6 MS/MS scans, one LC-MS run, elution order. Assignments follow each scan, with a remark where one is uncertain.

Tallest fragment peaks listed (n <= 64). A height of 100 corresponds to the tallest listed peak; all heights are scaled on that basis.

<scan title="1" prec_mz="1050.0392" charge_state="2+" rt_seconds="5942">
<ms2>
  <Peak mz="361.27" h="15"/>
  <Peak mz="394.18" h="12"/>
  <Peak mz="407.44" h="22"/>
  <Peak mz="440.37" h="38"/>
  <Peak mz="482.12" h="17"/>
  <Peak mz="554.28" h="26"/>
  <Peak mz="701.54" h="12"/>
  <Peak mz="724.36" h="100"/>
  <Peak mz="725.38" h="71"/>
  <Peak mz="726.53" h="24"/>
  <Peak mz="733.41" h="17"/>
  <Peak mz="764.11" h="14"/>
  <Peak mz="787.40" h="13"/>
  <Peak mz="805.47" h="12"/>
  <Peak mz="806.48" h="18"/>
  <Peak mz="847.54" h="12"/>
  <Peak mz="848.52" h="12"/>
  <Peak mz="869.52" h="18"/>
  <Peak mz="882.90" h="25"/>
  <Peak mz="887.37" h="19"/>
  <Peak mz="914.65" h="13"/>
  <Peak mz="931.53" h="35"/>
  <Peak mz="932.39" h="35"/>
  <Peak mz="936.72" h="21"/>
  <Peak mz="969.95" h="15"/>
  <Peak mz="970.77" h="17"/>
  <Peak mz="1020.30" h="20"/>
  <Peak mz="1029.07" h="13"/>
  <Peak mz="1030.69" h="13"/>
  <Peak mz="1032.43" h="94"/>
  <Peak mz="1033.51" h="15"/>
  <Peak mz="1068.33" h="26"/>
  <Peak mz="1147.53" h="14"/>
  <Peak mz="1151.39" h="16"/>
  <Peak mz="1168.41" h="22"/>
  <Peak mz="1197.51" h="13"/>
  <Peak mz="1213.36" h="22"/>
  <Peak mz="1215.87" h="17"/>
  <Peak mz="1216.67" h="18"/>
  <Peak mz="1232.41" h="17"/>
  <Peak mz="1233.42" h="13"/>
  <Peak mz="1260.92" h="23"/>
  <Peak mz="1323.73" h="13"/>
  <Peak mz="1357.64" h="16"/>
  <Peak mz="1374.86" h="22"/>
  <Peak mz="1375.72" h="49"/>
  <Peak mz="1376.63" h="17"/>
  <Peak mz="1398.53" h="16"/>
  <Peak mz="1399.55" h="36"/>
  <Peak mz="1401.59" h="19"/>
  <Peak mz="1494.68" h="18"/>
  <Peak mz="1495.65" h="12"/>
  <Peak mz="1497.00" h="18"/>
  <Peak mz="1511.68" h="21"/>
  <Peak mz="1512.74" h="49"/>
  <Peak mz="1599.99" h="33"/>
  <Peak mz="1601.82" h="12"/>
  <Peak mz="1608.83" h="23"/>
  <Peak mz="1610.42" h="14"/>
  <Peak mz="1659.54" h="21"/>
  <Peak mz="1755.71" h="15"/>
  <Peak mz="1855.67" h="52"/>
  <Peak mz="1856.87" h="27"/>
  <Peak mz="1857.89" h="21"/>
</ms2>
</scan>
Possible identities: {"AADN[+0.9840]KSLGQFNLDGINPAPR": "45%", "AADNKSLGQ[+0.9840]FNLDGINPAPR": "30%", "AADNKSLGQFN[+0.9840]LDGINPAPR": "10%"}
The site of the modification is ambiguous.
Observed mass: 2098.064 Da
Peak annotations, assuming the first: 440.37 y4 | 554.28 y5 | 724.36 y7 | 1213.36 y11 | 1398.53 y13 | 1511.68 y14 | 701.54 b7 | 1147.53 b11 | 1375.72 b13 | 914.65 b18^2+ | 1323.73 y12-18 | 1494.68 y14-17 | 869.52 b9-17 | 1357.64 b13-18 | 1376.63 b13 isotope | 1495.65 y14-17 isotope

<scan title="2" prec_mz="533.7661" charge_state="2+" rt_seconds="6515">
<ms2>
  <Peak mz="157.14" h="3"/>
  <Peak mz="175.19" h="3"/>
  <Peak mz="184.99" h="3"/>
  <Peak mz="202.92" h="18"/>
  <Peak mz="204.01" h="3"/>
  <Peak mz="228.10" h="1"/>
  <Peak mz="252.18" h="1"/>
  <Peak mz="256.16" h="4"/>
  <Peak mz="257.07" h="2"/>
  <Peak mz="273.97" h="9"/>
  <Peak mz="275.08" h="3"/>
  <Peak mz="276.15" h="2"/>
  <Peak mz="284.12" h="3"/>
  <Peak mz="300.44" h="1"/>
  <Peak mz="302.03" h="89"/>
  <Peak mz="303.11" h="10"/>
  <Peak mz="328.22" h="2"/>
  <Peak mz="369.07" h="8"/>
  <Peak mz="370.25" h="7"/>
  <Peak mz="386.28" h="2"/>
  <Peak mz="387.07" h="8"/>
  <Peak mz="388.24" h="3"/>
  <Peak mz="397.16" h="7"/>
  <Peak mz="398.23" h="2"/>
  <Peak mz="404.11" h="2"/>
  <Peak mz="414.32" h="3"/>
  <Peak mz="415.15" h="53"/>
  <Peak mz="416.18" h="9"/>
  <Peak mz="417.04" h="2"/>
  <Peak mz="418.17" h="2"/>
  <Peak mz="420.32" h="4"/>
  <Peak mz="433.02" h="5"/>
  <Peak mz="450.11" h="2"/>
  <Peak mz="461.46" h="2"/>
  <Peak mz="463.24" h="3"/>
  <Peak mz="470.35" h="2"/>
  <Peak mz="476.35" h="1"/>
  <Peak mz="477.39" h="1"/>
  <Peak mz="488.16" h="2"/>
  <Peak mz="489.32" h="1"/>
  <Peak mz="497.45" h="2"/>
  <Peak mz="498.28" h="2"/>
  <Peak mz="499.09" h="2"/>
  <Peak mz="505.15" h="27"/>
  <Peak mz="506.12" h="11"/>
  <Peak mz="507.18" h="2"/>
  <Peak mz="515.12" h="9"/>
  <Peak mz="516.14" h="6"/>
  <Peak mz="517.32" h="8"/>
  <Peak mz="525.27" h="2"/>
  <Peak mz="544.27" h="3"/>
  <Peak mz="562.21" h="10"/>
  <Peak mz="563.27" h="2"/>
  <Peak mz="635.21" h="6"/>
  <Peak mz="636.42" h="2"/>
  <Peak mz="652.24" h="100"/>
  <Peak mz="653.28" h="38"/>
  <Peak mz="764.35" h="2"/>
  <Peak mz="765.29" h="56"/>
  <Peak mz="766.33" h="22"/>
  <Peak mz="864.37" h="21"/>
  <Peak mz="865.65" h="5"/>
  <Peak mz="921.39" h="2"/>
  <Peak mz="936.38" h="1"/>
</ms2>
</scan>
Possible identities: {"SDVLFN[-17.0265]FNK": "40%", "SDVLFNFN[-17.0265]K": "35%"}
The site of the modification is ambiguous.
Observed mass: 1065.518 Da
Peak annotations, assuming the first: 505.15 y4 | 652.24 y5 | 765.29 y6 | 864.37 y7 | 202.92 b2 | 302.03 b3 | 415.15 b4 | 562.21 b5 | 488.16 y4-17 | 635.21 y5-17 | 184.99 b2-18 | 284.12 b3-18 | 397.16 b4-18 | 544.27 b5-18 | 273.97 a3 | 387.07 a4 | 398.23 b4-18 isotope | 416.18 b4 isotope | 506.12 y4 isotope | 563.27 b5 isotope | 653.28 y5 isotope | 766.33 y6 isotope

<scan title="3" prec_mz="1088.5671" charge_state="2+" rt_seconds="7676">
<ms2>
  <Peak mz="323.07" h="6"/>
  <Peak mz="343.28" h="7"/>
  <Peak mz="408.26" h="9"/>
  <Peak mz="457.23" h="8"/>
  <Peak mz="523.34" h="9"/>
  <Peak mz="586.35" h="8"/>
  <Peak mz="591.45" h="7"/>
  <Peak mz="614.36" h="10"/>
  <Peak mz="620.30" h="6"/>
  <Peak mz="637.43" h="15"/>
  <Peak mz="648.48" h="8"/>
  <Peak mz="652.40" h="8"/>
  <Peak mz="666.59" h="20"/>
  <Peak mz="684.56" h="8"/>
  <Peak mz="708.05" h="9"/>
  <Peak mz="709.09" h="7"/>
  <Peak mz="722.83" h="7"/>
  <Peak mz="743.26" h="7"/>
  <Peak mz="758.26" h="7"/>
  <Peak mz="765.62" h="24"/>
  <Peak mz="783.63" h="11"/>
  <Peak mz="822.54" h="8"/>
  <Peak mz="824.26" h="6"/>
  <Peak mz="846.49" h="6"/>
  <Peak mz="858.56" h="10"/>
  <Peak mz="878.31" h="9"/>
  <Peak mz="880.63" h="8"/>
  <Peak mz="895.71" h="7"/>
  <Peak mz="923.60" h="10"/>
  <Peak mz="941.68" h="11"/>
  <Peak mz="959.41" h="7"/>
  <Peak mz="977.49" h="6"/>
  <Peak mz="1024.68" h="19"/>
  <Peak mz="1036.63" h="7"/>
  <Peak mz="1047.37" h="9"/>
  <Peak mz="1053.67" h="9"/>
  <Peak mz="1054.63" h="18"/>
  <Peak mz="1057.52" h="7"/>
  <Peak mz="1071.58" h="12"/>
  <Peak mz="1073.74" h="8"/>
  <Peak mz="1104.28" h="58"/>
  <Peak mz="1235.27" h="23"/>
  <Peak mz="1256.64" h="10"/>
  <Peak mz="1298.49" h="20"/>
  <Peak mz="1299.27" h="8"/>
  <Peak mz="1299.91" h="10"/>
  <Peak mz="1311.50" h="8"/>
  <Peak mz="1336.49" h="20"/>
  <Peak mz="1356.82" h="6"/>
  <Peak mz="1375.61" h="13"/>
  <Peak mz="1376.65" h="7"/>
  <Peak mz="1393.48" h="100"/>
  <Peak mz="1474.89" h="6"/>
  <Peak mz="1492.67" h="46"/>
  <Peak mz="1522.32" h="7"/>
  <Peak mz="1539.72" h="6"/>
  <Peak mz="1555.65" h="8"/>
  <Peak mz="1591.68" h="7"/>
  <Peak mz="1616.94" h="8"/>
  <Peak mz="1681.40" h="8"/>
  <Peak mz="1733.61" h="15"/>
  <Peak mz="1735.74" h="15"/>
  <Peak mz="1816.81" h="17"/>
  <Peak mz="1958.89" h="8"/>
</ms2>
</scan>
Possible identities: {"IITIGSVVGTMGN[-17.0265]GGQANYAAAK": "45%", "IITIGSVVGTMGNGGQ[-17.0265]ANYAAAK": "20%", "IITIGSVVGTMGNGGQAN[-17.0265]YAAAK": "5%"}
The site of the modification is ambiguous.
Observed mass: 2175.120 Da
Peak annotations, assuming the first: 523.34 y5 | 637.43 y6 | 708.05 y7 | 1047.37 y11 | 1104.28 y12 | 1235.27 y13 | 1336.49 y14 | 1393.48 y15 | 1492.67 y16 | 1591.68 y17 | 1735.74 y19 | 684.56 b7 | 783.63 b8 | 941.68 b10 | 1539.72 b17 | 1816.81 b19 | 1958.89 b21 | 343.28 y4-17 | 620.30 y6-17 | 1375.61 y15-18 | 822.54 b9-18 | 923.60 b10-18 | 1054.63 b11-18

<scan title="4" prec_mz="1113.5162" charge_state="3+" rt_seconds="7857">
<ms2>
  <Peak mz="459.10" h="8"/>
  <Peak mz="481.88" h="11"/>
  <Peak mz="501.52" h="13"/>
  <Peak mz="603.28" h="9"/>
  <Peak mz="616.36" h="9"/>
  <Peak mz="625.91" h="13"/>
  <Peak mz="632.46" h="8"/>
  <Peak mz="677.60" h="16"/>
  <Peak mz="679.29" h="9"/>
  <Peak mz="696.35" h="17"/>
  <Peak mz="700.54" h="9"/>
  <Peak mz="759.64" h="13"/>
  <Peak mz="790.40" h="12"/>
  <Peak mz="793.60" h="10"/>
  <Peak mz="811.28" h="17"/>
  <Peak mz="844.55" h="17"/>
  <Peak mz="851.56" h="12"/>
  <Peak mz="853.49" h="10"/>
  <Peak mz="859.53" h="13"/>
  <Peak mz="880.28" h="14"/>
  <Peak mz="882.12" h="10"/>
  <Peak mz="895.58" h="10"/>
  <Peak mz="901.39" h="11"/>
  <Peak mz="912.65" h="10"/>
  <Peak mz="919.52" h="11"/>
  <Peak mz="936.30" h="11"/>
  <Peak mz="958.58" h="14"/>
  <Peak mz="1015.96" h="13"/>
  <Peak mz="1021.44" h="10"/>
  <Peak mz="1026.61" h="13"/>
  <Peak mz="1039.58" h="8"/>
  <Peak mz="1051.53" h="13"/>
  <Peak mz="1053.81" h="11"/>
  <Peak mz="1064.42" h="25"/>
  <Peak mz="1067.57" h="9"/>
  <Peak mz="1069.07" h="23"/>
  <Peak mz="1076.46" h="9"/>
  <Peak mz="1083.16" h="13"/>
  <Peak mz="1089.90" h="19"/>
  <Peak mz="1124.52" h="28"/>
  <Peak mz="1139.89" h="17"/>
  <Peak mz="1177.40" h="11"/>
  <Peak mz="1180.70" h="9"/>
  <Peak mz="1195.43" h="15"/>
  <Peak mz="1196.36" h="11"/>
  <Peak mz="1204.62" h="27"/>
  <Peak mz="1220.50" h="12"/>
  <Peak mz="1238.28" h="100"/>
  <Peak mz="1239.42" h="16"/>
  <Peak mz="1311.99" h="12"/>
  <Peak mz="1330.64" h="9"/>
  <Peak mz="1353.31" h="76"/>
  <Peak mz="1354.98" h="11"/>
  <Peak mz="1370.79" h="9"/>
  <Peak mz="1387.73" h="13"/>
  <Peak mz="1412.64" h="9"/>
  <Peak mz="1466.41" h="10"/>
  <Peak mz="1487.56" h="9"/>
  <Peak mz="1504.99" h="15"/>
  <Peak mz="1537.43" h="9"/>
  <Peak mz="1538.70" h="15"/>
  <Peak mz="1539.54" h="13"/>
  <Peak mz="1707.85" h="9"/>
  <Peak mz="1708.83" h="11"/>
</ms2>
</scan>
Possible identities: {"ITDFQDYQAIIGHQAVALDPNDTDQM[+15.9949]DMR selected as M+1": "90%"}
Modified residues: oxidation on M26 | Explained intensity: 41% | Bond coverage: 9 of 28 | Taxon: Escherichia coli | Observed mass: 3337.527 Da (M+1 peak) | Order not fixed by the main ion series: I1-D3, F4-I10, I11-A15, P20-T23, Q25-R29
Peak annotations: 696.35 y5 | 811.28 y6 | 1238.28 y10 | 1353.31 y11 | 1466.41 y12 | 1537.43 y13 | 1504.99 y26^2+ | 1195.43 b10 | 851.56 b15^2+ | 901.39 b16^2+ | 936.30 b17^2+ | 459.10 b4-18 | 1064.42 b9-18 | 1177.40 b10-18 | 1204.62 b22-18^2+ | 1196.36 b10 isotope | 1239.42 y10 isotope

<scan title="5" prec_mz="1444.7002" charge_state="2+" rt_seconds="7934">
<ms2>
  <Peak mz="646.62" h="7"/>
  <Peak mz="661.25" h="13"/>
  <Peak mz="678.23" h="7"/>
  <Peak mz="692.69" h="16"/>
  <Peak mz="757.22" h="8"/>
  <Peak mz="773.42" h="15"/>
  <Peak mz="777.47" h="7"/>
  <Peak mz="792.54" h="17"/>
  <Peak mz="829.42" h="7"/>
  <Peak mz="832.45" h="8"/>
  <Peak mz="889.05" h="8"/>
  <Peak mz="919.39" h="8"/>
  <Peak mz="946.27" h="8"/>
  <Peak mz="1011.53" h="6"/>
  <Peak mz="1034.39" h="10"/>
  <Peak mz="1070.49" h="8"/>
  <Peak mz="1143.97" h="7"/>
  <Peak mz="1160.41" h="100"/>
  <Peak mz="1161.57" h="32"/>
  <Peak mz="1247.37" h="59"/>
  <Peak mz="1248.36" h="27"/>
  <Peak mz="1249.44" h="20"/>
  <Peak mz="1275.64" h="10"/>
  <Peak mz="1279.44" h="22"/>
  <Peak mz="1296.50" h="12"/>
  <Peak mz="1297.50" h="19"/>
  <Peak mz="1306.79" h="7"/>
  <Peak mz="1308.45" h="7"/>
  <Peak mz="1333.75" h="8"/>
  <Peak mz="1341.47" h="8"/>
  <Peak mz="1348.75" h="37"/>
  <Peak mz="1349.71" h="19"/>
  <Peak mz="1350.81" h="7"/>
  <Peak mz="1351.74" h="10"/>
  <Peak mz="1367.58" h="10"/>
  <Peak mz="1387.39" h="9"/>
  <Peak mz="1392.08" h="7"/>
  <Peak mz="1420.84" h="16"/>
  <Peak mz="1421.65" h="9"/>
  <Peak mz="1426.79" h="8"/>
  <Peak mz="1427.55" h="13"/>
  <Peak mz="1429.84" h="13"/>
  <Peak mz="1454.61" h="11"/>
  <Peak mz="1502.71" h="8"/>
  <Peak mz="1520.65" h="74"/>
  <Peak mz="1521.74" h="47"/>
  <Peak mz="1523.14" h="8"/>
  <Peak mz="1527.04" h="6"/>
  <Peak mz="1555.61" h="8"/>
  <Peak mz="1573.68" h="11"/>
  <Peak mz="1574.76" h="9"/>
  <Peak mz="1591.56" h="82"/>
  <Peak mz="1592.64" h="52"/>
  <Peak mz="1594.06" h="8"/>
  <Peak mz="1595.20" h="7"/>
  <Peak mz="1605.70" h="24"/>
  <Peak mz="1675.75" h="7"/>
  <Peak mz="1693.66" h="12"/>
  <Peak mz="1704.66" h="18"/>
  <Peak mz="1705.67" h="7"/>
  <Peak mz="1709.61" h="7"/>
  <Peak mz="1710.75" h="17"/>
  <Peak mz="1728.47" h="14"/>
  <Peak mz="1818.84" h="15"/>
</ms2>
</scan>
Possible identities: {"YVTWQIYDNIAATTSPSSGEGLQETR selected as M+1": "90%"}
Modified residues: none | Explained intensity: 64% | Bond coverage: 9 of 25 | Taxon: Escherichia coli | Observed mass: 2887.386 Da (M+1 peak) | Order not fixed by the main ion series: Y1-Q5, I6-D8, A12-T13, P16-G19, E20-R26
Peak annotations: 832.45 y7 | 1160.41 y11 | 1247.37 y12 | 1348.75 y13 | 1520.65 y15 | 1591.56 y16 | 1704.66 y17 | 1818.84 y18 | 678.23 b5 | 1296.50 b10 | 1367.58 b11 | 1502.71 y15-18 | 1573.68 y16-18 | 661.25 b5-17 | 773.42 b6-18 | 1279.44 b10-17 | 1709.61 b15-18 | 1710.75 b15-17 | 1161.57 y11 isotope | 1248.36 y12 isotope | 1349.71 y13 isotope | 1521.74 y15 isotope | 1574.76 y16-18 isotope | 1592.64 y16 isotope | 1705.67 y17 isotope

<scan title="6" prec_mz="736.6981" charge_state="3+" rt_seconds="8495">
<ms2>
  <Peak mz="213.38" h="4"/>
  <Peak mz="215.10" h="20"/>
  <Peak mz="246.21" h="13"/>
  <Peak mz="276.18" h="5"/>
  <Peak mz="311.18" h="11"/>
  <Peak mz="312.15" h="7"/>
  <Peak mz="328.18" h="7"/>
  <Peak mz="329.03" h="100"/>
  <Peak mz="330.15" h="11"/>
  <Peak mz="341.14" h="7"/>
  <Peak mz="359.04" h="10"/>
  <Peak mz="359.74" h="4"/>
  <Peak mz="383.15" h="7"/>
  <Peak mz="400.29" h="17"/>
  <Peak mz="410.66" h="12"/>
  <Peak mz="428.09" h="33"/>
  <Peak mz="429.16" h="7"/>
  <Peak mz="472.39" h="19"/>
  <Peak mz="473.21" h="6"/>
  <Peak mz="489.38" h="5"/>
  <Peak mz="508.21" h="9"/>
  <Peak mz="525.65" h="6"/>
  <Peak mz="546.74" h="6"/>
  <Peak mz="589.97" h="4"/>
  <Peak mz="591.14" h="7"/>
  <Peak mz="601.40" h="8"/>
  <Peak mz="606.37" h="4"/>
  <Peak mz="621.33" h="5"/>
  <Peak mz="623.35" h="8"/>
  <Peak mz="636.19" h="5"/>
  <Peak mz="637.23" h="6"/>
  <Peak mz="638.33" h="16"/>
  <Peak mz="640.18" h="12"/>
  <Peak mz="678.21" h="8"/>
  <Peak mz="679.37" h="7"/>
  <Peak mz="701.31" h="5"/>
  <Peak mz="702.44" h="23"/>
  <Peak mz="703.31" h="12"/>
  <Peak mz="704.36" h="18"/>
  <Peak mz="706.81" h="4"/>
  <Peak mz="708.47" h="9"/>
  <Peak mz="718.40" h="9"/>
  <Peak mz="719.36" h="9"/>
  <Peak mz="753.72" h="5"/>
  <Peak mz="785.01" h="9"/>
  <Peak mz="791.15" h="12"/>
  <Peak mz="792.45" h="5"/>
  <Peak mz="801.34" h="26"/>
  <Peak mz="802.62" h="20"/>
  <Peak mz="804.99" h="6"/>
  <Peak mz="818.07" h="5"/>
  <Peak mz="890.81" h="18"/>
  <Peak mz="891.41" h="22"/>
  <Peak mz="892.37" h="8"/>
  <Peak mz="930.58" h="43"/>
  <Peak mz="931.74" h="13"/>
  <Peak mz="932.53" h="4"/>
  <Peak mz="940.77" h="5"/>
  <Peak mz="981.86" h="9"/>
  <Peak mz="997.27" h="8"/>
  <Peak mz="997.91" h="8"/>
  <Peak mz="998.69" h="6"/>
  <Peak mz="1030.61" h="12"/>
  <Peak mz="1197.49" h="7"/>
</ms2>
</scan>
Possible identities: {"DVNVPDIGSDEVEVTEILVK and a potassium ion in place of a proton (+37.956 Da), position not fixed by the fragments": "90%"}
Taxon: Escherichia coli | Observed mass: 2207.072 Da
Peak annotations: 246.21 y2 | 359.04 y3 | 472.39 y4 | 601.40 y5 | 702.44 y6 | 801.34 y7 | 930.58 y8 | 785.01 y14^2+ | 891.41 y16^2+ | 997.27 y18^2+ | 215.10 b2 | 329.03 b3 | 428.09 b4 | 640.18 b6 | 525.65 b10^2+ | 704.36 b13^2+ | 753.72 b14^2+ | 981.86 b18^2+ | 341.14 y3-18 | 311.18 b3-18 | 508.21 b5-17 | 792.45 b8-18 | 429.16 b4 isotope | 473.21 y4 isotope | 703.31 y6 isotope | 931.74 y8 isotope

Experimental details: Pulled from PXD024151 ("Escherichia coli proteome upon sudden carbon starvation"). The sample comes from Escherichia coli. The study compares the proteome of Escherichia coli in exponential growth in LB with cells that were suddenly shifted to carbon-free M9 salts for 4 hours. Each condition has two biological replicates, analysed label-free. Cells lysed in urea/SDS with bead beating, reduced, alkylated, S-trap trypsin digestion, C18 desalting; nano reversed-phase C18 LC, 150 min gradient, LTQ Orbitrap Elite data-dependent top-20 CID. enzyme=trypsin. How were the spectra acquired? On LTQ Orbitrap Elite, using CID. Expect fragment mass errors of up to 0.5 m/z.